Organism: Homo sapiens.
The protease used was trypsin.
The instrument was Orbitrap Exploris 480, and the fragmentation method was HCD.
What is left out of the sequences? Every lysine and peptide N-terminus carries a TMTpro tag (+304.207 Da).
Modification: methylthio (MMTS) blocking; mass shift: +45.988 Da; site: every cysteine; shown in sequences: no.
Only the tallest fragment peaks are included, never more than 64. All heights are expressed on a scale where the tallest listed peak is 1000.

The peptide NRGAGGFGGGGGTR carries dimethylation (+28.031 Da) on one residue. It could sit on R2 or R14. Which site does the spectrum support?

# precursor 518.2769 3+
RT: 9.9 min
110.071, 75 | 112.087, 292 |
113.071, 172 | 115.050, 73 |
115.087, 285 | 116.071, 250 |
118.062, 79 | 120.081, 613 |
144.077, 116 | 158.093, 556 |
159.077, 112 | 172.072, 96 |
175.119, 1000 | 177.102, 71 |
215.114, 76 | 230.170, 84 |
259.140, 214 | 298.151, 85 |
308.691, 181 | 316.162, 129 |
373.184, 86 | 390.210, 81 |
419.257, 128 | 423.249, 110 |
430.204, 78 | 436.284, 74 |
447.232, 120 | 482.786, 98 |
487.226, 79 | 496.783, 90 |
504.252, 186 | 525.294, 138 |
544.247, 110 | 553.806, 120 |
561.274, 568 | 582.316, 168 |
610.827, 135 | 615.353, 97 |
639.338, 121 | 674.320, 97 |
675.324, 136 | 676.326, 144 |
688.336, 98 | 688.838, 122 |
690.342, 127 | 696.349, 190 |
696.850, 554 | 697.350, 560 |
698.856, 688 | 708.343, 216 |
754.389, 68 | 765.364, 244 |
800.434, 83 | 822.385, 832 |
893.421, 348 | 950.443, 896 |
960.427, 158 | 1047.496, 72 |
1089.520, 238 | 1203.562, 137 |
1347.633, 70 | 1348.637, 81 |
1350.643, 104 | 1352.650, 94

R2 fits y1 at 175.119, y10 at 822.385 and y12 at 950.443; the alternative, R14, fails to. Localized to R2: NR(me2)GAGGFGGGGGTR.

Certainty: 0.90
Peak labels:
* 112.087 = Imm-R-NH3
* 115.050 = internal GG
* 120.081 = Imm-F
* 158.093 = y1-NH3
* 159.077 = internal GT
* 172.072 = internal GGG
* 175.119 = y1
* 215.114 = y5-H2O++
* 259.140 = y2-NH3
* 316.162 = y3-NH3
* 373.184 = y4-NH3
* 390.210 = y4
* 419.257 = b1
* 423.249 = b6++
* 430.204 = y5-NH3
* 447.232 = y5
* 487.226 = y6-NH3
* 496.783 = b7++
* 504.252 = y6
* 525.294 = b8++
* 544.247 = y7-NH3
* 553.806 = b9++
* 561.274 = y7
* 582.316 = b10++
* 610.827 = b11++
* 639.338 = b12++
* 708.343 = y8
* 765.364 = y9
* 822.385 = y10
* 893.421 = y11
* 950.443 = y12